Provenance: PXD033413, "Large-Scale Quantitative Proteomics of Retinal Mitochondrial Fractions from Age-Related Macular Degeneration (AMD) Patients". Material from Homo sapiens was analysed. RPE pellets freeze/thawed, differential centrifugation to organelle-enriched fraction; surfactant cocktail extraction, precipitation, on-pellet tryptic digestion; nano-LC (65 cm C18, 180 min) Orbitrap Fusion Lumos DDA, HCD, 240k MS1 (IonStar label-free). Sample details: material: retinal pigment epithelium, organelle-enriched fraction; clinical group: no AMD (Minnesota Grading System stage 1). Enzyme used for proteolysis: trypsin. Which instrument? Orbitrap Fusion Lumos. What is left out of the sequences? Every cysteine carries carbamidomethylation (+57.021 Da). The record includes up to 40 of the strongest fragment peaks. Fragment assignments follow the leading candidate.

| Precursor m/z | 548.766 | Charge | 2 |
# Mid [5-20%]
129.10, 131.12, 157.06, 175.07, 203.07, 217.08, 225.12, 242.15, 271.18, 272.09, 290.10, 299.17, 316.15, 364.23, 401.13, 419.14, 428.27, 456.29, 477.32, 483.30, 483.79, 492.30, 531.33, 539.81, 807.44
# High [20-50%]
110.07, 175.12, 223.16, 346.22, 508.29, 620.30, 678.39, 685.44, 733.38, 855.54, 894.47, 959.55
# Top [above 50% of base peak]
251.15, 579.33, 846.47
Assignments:
175.12 → y1
508.29 → y4
579.33 → y5
678.39 → y6
807.44 → y7
894.47 → y8
203.07 → b2
290.10 → b3
419.14 → b4
271.18 → y2-NH3
272.09 → b3-H2O
401.13 → b4-H2O
175.07 → a2
316.15 → int(SEV)
Rank 1: SDSEVAGYIR
Chance of being right: 0.99
Modifications: none | Formula: C46H73N13O18 | Calculated monoisotopic mass: 1095.5197 Da | Explained intensity: 34% | Bond coverage: 6 of 9 | Source protein: Probable serine carboxypeptidase CPVL (CPVL, Q9H3G5) | Observed mass: 1095.517 Da | Order not fixed by the main ion series: S1-D2, G7-I9
Further peaks fit a co-eluting peptide: HLLIGVSSDR [z=2] - b2 251.15, b3 364.23, b4 477.32, y6 620.30, y7 733.38, y8 846.47, y9 959.55